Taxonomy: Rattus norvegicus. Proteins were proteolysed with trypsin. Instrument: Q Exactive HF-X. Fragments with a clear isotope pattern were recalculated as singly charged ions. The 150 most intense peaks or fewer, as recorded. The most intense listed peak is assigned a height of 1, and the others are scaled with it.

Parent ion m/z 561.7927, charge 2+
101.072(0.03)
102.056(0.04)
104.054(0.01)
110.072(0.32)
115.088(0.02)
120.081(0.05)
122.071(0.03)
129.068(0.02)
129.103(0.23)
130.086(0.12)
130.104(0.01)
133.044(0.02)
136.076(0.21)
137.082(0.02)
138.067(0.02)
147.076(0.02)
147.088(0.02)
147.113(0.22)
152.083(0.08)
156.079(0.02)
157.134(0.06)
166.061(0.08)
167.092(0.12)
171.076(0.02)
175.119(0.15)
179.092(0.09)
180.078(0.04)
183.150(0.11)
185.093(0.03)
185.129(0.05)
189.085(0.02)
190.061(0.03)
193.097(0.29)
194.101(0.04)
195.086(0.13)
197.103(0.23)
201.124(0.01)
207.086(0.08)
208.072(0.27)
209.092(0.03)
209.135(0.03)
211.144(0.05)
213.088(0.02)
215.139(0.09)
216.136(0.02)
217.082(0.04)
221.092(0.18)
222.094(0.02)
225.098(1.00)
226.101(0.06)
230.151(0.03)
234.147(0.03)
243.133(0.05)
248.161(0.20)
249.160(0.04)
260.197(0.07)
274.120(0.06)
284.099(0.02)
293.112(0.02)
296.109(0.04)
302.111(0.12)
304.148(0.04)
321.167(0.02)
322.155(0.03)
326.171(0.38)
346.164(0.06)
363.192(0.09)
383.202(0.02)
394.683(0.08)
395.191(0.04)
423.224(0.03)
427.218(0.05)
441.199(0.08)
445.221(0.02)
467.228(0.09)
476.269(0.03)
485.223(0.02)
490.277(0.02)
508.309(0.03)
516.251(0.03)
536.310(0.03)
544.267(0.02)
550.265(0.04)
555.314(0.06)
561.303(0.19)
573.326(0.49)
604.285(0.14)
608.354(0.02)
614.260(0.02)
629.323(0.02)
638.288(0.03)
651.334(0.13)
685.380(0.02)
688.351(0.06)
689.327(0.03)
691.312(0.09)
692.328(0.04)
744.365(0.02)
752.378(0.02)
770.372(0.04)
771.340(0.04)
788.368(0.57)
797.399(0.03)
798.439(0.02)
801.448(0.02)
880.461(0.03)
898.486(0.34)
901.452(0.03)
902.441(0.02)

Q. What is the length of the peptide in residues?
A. It has 10 residues.

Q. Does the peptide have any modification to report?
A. None to report.

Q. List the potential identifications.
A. {"SHPLDPIDTK": "99%"}

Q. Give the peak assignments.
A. 147.11 [y1] | 248.16 [y2] | 363.19 [y3] | 476.27 [y4] | 573.33 [y5] | 688.35 [y6] | 801.45 [y7] | 898.49 [y8] | 225.10 [b2] | 322.16 [b3] | 550.27 [b5] | 129.10 [y1-H2O] | 130.09 [y1-NH3] | 230.15 [y2-H2O] | 346.16 [y3-NH3] | 555.31 [y5-H2O] | 207.09 [b2-H2O] | 197.10 [a2] | 326.17 [int(PLD)] | 423.22 [int(PLDP)] | 427.22 [int(PIDT)] | 441.20 [int(DPID)] | 536.31 [int(PLDPI)] | 651.33 [int(PLDPID)] | 110.07 [immonium H] | 226.10 [b2+i]

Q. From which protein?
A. Glutamine--tRNA ligase (Qars1, Q66H61), residues 96 to 105.

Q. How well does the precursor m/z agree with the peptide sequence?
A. Calculation gives m/z 561.7931, hence an error of -0.7 ppm.

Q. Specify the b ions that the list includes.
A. b2, b3 and b5.